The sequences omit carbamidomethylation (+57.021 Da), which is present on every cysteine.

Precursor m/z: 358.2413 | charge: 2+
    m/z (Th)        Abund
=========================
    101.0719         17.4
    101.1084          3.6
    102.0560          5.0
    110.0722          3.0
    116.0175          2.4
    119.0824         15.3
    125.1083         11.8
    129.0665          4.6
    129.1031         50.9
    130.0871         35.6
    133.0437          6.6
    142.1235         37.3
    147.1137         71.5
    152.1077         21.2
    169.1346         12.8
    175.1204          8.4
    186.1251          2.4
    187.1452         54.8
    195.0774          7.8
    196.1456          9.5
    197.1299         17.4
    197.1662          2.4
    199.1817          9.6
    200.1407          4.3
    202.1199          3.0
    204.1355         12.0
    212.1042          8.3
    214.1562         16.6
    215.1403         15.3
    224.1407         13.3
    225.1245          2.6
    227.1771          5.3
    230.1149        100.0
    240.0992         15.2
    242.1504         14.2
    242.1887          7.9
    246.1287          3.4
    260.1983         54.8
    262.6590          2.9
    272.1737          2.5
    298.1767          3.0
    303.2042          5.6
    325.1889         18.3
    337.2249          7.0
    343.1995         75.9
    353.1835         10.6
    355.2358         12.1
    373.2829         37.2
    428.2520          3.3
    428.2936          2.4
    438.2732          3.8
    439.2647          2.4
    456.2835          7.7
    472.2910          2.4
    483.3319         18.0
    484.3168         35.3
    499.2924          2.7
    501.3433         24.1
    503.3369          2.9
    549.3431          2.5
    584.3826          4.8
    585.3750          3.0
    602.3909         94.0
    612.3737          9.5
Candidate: SAIALLK, probability 50%
Neutral mass: 714.468 Da
Assignments: 101.1084 = K immonium, 129.1031 = y1-18, 130.0871 = y1-17, 147.1137 = y1, 242.1887 = y2-18, 260.1983 = y2, 325.1889 = b4-18, 343.1995 = b4, 373.2829 = y3, 438.2732 = b5-18, 456.2835 = b5

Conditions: The biological material was derived from Candida albicans. Sample details: material: isolated mitochondria; extract: FASP trypsin digest. Peptides were produced with trypsin as the protease. The mass spectrometer used was LTQ Orbitrap Elite, with HCD as the fragmentation method.